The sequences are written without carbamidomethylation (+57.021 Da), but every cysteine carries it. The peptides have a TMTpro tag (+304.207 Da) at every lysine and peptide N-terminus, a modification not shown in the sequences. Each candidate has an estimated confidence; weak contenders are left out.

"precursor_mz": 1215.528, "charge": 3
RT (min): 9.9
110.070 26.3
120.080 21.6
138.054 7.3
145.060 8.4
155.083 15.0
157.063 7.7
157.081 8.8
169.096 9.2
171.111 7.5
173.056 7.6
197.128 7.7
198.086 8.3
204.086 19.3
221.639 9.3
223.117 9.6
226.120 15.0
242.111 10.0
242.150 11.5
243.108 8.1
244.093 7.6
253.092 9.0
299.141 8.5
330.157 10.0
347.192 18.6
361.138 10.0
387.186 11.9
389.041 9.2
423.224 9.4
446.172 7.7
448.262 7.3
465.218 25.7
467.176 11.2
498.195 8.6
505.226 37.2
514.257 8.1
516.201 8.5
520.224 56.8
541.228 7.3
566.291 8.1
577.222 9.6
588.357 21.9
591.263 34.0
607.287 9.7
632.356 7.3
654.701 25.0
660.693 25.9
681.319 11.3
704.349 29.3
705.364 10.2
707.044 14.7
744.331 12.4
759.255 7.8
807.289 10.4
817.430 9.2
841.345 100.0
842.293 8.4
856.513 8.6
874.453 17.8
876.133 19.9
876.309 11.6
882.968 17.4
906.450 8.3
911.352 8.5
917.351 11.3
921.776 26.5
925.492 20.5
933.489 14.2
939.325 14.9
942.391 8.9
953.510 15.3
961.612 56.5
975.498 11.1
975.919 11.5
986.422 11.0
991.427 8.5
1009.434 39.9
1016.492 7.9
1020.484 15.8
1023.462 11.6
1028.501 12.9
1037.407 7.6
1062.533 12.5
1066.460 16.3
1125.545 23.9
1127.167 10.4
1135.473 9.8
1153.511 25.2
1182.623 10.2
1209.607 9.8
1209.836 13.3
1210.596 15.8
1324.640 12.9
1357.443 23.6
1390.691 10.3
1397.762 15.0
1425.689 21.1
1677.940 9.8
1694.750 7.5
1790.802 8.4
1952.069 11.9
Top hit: CTCDPAGSQNEGICDSYTDFSTGLIAGQCR (very strong)
Modified residues: only the fixed ones; Chemical formula: C141[13C]7H231N41[15N]2O56S4; Intensity explained: 36%; Backbone bonds with an ion: 17 of 29; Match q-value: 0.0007; Source protein: Laminin subunit beta-1 (LAMB1, P07942); Neutral mass: 3643.562 Da; Order taken from the database: C1-T2, C3-D4, P5-A6, Q9-I13, D15-Y17, G27-R30
Labelled peaks: {"F immonium": 120.080, "internal-PAG": 226.120, "internal-IAG": 242.150, "internal-GICD": 446.172, "internal-DSYT": 467.176, "y4": 520.224, "b2": 566.291, "y5": 591.263, "y6": 704.349, "y7": 817.430, "b4": 841.345, "y8": 874.453, "y9": 975.498, "y17++": 975.919, "b6-H2O": 991.427, "b6": 1009.434, "y18-H2O++": 1023.462, "y10": 1062.533, "b7": 1066.460, "b8-H2O": 1135.473, "b8": 1153.511, "y11": 1209.607, "precursor-NH3+++": 1209.836, "y12": 1324.640, "y13": 1425.689, "b13": 1694.750, "y16": 1790.802}

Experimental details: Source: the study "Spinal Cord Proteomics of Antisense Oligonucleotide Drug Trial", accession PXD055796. The sample was taken from Homo sapiens. Conditions of this sample: run type: fraction series; material: spinal cord tissue; extract: high-pH reversed-phase peptide fraction; fraction: 56. Peptides were generated by digestion with trypsin. Tandem mass spectra were obtained on Orbitrap Astral by means of HCD fragmentation.